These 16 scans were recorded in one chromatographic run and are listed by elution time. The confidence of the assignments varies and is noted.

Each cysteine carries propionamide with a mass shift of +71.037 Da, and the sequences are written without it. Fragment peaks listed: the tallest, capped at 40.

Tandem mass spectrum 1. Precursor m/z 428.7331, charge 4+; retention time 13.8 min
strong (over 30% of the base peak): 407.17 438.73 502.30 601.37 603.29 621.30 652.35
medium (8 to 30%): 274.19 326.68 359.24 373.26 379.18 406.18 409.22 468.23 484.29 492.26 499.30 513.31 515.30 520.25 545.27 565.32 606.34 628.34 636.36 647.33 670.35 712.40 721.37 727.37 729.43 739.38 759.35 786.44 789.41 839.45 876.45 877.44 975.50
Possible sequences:
#1 QGTHITVVSHSRPVGH, high
Calculated mass: 1710.8914 Da
Precursor mass error: +6.9 ppm
Matched intensity: 38%
From protein: Pyruvate dehydrogenase E1 component subunit beta, mitochondrial (PDHB, P11177)
Fragment annotation: y4 at 409.22; y5 at 565.32; y6 at 652.35; y6²⁺ at 326.68; y7 at 789.41; y8 at 876.45; y8²⁺ at 438.73; y9 at 975.50; y12-NH3²⁺ at 636.36; b4-H2O at 406.18; b4-NH3 at 407.17; b5-NH3 at 520.25; b6-NH3 at 621.30; internal SHSR at 468.23

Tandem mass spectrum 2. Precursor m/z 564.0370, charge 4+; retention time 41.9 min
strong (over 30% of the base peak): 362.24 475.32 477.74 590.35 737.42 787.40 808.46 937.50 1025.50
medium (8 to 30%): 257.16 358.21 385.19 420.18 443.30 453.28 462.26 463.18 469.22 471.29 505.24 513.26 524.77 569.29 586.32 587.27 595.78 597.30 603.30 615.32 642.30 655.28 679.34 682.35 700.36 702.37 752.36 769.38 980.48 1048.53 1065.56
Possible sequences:
#1 KQTIDNS[-18.0106]QGAYQEAFDISKK, high
Calculated mass: 2252.1073 Da
Precursor mass error: +5.1 ppm
Matched intensity: 79%
From protein: 14-3-3 protein theta (YWHAQ, P27348)
Fragment annotation: y3 at 362.24; y4 at 475.32; y5 at 590.35; y6 at 737.42; y7 at 808.46; y8 at 937.50; y9 at 1065.56; b2 at 257.16; b3 at 358.21; b4 at 471.29; b5 at 586.32; b6 at 700.36; b7 at 769.38; b7²⁺ at 385.19; b9²⁺ at 477.74; b10 at 1025.50; b10²⁺ at 513.26; y9-NH3 at 1048.53; y9-NH3²⁺ at 524.77; b4-H2O at 453.28; b5-NH3 at 569.29; b6-H2O at 682.35; b7-NH3 at 752.36; b9-NH3²⁺ at 469.22; a4 at 443.30; internal QGAY at 420.18; internal EAFD at 463.18

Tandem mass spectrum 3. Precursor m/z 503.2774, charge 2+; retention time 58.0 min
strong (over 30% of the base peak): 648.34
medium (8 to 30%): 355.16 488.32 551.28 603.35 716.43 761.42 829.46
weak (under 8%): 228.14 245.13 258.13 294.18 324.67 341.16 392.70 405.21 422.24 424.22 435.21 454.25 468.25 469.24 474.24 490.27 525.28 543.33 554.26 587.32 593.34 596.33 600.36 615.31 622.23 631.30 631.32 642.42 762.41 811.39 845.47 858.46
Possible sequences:
#1 FPIPEQFK, very high
Calculated mass: 1004.5331 Da
Precursor mass error: +7.1 ppm
Matched intensity: 56%
From protein: Adenylyl cyclase-associated protein 2 (CAP2, P40123)
Fragment annotation: y2 at 294.18; y3 at 422.24; y4 at 551.28; y5 at 648.34; y5²⁺ at 324.67; y6 at 761.42; y7 at 858.46; b2 at 245.13; y3-NH3 at 405.21; y5-NH3 at 631.30; internal PEQ at 355.16; internal IPEQ at 468.25

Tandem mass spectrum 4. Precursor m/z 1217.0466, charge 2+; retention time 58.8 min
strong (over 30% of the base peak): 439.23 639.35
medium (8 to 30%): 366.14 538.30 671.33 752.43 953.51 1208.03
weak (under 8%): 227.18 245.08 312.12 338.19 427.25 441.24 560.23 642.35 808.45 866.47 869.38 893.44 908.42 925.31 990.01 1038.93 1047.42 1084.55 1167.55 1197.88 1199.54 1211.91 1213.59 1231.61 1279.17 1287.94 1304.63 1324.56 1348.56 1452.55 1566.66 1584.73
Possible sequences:
#1 LIEAEDNM[+15.9949]NCQ[+0.9840]MSNITVTYR, low
#2 LIEAEDNM[+15.9949]N[+0.9840]CQMSNITVTYR, very low
#3 LIEAEDN[+0.9840]M[+15.9949]NCQMSNITVTYR, very low
#4 LIEAEDNM[+15.9949]NCQMSNITVTYR at M+1, very low
From protein: Small nuclear ribonucleoprotein Sm D3 (SNRPD3, P62318)
Fragment annotation for the leading candidate: y2 at 338.19; y3 at 439.23; y4 at 538.30; y5 at 639.35; y6 at 752.43; y7 at 866.47; y8 at 953.51; y9 at 1084.55; y10 at 1213.59; b2 at 227.18; b4 at 427.25; b6 at 671.33; precursor-H2O²⁺ at 1208.03; internal ED at 245.08

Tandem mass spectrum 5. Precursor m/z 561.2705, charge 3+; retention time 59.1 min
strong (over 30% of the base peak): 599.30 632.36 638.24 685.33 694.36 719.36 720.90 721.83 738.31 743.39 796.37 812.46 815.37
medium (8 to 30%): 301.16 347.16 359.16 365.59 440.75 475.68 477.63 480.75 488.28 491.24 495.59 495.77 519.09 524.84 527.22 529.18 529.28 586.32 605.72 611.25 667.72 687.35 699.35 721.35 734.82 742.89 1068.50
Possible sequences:
#1 EDGSRPNLQSFFER, low
Fragment annotation: y5 at 685.33; y12²⁺ at 719.36; y6-NH3 at 796.37; b5-H2O at 527.22; b7-H2O at 738.31; internal GSR at 301.16; internal PNLQSF at 687.35

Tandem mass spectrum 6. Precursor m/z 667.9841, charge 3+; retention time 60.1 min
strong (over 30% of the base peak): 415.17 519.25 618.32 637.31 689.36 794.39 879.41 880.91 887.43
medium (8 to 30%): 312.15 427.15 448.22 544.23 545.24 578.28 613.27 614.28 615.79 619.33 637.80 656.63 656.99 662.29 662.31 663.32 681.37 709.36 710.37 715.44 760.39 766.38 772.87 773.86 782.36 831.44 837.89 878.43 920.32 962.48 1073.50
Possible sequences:
#1 NNWGGSLSLGHPFGATGCR, high
Calculated mass: 2000.9275 Da
Precursor mass error: +1.5 ppm
Matched intensity: 40%
From protein: Trifunctional enzyme subunit beta, mitochondrial (HADHB, P55084)
Fragment annotation: y5 at 578.28; y7 at 782.36; y8 at 879.41; y10 at 1073.50; y12²⁺ at 637.31; y16²⁺ at 794.39; y17²⁺ at 887.43; b3 at 415.17; y17-H2O²⁺ at 878.43; precursor-NH3³⁺ at 662.31

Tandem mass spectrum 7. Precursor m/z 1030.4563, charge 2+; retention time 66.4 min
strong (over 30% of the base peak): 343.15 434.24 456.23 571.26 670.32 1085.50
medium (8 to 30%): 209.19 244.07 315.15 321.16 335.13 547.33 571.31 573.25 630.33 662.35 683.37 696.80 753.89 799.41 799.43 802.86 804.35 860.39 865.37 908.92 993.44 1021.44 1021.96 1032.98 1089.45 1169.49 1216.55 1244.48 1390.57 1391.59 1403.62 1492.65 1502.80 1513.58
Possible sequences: unknown

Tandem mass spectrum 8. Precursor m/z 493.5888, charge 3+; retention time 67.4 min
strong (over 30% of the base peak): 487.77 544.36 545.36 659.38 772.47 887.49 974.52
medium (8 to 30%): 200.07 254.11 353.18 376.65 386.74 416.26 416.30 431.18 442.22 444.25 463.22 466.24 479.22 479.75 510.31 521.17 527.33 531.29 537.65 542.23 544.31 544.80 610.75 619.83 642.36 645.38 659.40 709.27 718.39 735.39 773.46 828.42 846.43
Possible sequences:
#1 EDFISDLDQLRK, very high
Calculated mass: 1477.7413 Da
Precursor mass error: +2.2 ppm
Matched intensity: 59%
From protein: Glycogen phosphorylase, muscle form (PYGM, P11217)
Fragment annotation: y3 at 416.30; y4 at 544.36; y5 at 659.38; y6 at 772.47; y6²⁺ at 386.74; y7 at 887.49; y7²⁺ at 444.25; y8 at 974.52; y8²⁺ at 487.77; y9²⁺ at 544.31; y4-NH3 at 527.33; y5-NH3 at 642.36; internal DFIS at 463.22

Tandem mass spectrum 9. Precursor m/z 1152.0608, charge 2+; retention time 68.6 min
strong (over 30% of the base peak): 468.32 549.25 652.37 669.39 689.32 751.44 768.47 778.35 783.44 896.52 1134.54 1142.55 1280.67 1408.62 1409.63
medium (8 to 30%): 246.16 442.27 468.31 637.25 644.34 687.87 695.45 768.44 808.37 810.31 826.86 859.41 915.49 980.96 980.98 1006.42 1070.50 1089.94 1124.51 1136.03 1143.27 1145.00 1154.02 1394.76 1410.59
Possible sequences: none found

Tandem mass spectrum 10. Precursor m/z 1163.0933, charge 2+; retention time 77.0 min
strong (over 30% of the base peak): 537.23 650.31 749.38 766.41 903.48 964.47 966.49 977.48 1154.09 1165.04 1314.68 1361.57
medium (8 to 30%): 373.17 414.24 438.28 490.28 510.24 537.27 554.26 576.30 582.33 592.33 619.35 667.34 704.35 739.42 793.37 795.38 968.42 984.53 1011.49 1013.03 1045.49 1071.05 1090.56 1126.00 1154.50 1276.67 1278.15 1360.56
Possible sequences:
#1 QGN[+0.9840]GPVLVCAPSNIAVDQLTEK, high
Calculated mass: 2324.1682 Da
Precursor mass error: +1.6 ppm
Matched intensity: 48%
From protein: Regulator of nonsense transcripts 1 (UPF1, Q92900)
Fragment annotation: y4 at 490.28; y8 at 903.48; y12 at 1314.68; y18²⁺ at 984.53; y19²⁺ at 1013.03; b6 at 554.26; b7 at 667.34; b8 at 766.41; b10 at 1011.49; y21-NH3²⁺ at 1090.56; b6-NH3 at 537.23; b7-NH3 at 650.31; b8-NH3 at 749.38; precursor-H2O²⁺ at 1154.09

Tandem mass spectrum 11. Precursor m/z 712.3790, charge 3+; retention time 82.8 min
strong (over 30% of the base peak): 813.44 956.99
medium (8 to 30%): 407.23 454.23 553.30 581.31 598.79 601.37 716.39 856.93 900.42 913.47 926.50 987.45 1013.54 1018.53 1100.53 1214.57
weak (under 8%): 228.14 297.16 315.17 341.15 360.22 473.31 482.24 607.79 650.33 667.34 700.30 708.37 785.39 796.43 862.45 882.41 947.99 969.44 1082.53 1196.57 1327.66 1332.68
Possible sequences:
#1 [+27.9949]-TVPLAGHVGFDSLPDQLVNK, very low
Fragment annotation: y3 at 360.22; y4 at 473.31; y5 at 601.37; y6 at 716.39; y7 at 813.44; y7²⁺ at 407.23; y12 at 1332.68; y7-NH3 at 796.43; internal PDQ at 341.15; internal PDQLV at 553.30; internal PDQLVN at 667.34

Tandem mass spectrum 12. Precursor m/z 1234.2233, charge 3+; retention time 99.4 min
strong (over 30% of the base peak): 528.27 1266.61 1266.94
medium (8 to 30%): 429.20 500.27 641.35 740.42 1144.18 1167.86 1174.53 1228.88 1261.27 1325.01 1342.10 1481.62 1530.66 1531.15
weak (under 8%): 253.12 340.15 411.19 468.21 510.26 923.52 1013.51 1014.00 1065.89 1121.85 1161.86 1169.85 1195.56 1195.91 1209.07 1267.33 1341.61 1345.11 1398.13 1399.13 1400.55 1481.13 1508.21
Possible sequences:
#1 EALDVIVSLLEEHGQGGNYFEDANSCHSFQSAY, high
Calculated mass: 3699.6424 Da
Precursor mass error: +1.5 ppm
Matched intensity: 33%
From protein: Secernin-1 (SCRN1, Q12765)
Fragment annotation: y2 at 253.12; y3 at 340.15; y4 at 468.21; y12 at 1400.55; y26²⁺ at 1481.13; y27²⁺ at 1530.66; b4 at 429.20; b5 at 528.27; b6 at 641.35; b7 at 740.42; b4-H2O at 411.19; b5-H2O at 510.26; y26²⁺ isotope at 1481.62; y27²⁺ isotope at 1531.15

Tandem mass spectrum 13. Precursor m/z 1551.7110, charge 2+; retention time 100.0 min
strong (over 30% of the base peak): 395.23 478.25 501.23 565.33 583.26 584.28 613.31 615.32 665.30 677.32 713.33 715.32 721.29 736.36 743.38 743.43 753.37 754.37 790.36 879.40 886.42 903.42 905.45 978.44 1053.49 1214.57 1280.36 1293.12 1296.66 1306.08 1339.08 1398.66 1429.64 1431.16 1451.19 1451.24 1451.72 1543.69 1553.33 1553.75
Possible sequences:
#1 LMSANASDLPLSIECFMNDVDVSGTMNR at M+1, low
#2 LMSANASDLPLSIECFMN[+0.9840]DVDVSGTMNR, very low
A deamidated peptide is hard to tell from a heavier isotope of the unmodified one.
Fragment annotation for the leading candidate: y6 at 665.30; y8 at 879.40; b9 at 903.42; b13-NH3 at 1296.66

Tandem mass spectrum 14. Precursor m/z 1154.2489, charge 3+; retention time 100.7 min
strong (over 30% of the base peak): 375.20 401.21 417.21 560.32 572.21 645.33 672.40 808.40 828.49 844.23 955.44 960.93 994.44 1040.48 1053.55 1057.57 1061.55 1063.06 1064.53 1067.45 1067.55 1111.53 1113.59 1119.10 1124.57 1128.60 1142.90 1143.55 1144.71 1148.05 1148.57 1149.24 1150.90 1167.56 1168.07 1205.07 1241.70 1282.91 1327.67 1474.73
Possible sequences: unknown

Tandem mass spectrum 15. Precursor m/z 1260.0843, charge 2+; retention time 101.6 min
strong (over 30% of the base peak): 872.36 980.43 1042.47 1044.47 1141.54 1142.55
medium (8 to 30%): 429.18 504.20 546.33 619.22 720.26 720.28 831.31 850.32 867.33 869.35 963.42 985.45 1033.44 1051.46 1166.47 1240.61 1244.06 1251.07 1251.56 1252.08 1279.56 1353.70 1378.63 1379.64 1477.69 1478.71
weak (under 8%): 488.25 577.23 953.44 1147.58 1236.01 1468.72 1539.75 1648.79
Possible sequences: no reliable match

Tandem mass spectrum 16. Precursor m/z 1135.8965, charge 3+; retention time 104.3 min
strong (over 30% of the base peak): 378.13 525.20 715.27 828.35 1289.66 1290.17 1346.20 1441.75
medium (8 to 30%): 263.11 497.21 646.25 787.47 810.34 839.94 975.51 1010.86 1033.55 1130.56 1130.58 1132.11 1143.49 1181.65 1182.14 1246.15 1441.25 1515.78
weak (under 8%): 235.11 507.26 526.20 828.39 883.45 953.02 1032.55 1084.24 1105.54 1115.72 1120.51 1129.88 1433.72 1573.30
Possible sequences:
#1 DFDFW[+3.9949]LSEVEALLASEDYGKDLASVNNLLK, low
Fragment annotation: y7 at 787.47; y15²⁺ at 839.94; y16²⁺ at 883.45; y18²⁺ at 975.51; y21²⁺ at 1132.11; y22²⁺ at 1181.65; y23²⁺ at 1246.15; y24²⁺ at 1289.66; y25²⁺ at 1346.20; y26²⁺ at 1441.25; b2 at 263.11; b3 at 378.13; b4 at 525.20; b5 at 715.27; b6 at 828.35; b9 at 1143.49; b6-H2O at 810.34; a4 at 497.21; precursor-H2O³⁺ at 1129.88; y22²⁺ isotope at 1182.14; y24²⁺ isotope at 1290.17; y26²⁺ isotope at 1441.75

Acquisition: The material is from Homo sapiens. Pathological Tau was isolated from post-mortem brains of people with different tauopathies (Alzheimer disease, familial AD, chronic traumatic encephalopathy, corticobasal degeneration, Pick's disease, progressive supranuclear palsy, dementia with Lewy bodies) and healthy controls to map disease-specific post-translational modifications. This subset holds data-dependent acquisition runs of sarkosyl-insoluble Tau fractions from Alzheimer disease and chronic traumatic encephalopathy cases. Experimental condition: material: cerebral cortex; clinical group: Alzheimer disease; extract: sarkosyl-insoluble fraction. The digest was prepared with trypsin. These spectra were measured on timsTOF Pro.